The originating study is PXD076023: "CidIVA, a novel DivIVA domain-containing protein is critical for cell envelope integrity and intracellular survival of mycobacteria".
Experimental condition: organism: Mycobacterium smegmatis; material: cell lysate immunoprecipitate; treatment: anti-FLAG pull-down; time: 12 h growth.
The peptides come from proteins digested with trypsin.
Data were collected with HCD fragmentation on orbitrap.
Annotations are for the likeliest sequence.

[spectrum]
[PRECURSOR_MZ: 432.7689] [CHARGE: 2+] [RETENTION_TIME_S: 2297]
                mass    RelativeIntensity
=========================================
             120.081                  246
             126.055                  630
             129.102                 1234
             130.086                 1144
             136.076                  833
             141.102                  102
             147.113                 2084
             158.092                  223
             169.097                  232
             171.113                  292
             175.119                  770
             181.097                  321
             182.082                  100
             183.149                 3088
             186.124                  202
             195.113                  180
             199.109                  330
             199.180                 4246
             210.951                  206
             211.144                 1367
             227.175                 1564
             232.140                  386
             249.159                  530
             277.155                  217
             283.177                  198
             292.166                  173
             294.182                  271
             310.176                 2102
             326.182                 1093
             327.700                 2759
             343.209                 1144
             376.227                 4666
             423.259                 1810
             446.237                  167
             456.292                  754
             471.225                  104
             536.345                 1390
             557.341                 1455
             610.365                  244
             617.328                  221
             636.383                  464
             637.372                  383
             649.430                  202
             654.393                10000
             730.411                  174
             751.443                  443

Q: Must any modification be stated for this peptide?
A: None.

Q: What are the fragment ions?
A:
175.119 → y1
343.209 → y3
456.292 → y4
557.341 → y5
654.393 → y6
327.700 → y6^2+
751.443 → y7
376.227 → y7^2+
211.144 → b2
158.092 → y1-NH3
326.182 → y3-NH3
636.383 → y6-H2O
637.372 → y6-NH3
183.149 → a2
141.102 → internal PA-CO
169.097 → internal PA
171.113 → internal PT-CO
181.097 → internal PT-H2O
195.113 → internal PP
199.109 → internal PT

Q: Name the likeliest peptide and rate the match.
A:
1. LPPTLPAR (prob. 0.99)

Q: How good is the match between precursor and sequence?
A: Computed m/z 432.7687, giving +0.4 ppm error.

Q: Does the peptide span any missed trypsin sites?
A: No missed cleavages.